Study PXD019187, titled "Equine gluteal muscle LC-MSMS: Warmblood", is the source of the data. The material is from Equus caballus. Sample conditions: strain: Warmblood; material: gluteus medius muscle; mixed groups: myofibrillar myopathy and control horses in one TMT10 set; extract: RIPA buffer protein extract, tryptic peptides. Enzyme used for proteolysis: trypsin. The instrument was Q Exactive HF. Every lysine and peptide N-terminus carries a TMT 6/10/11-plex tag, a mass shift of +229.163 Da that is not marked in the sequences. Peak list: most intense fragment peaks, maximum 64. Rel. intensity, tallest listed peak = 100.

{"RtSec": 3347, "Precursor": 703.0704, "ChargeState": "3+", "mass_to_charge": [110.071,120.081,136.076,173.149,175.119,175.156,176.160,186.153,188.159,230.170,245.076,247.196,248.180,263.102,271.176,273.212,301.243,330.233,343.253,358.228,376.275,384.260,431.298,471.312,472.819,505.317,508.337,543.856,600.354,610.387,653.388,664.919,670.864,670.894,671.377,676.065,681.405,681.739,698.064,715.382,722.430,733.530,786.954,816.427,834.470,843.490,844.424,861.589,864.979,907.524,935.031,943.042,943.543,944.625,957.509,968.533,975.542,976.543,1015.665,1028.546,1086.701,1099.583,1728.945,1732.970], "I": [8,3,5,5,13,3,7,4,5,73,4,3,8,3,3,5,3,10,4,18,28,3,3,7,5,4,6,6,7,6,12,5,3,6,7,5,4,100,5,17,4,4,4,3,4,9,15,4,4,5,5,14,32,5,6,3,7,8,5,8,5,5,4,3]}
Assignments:
* 376.275 = y1 +K
* 733.530 = y2 +K
* 861.589 = y3 +Q
* 431.298 = y3²⁺
* 358.228 = b1 +Q
* 471.312 = b2 +L
* 600.354 = b3 +E
* 715.382 = b4 +D
* 844.424 = b5 +E
* 957.509 = b6 +L
* 1028.546 = b7 +A
* 1099.583 = b8 +A
* 944.625 = y4-CH4SO
* 1015.665 = y5-CH4SO
* 1086.701 = y6-CH4SO
* 330.233 = a1
* 816.427 = a5
* 681.739 = precursor-CH4SO³⁺
* 230.170 = cleaved tag
Peptide matches:
- QLEDELAAM(ox)QKK 99%
Elemental formula: C83[13C]12H162N19[15N]3O28S
Calculated monoisotopic mass: 2106.1963 Da
Error: -3.3 ppm
Cleavages seen: 11 of 11
Source protein: Nucleoporin 210 like (TPM3, A0A5F5PGV6)
Organism: Equus caballus
Precursor neutral mass: 2106.189 Da
Residues whose order the peaks leave open: none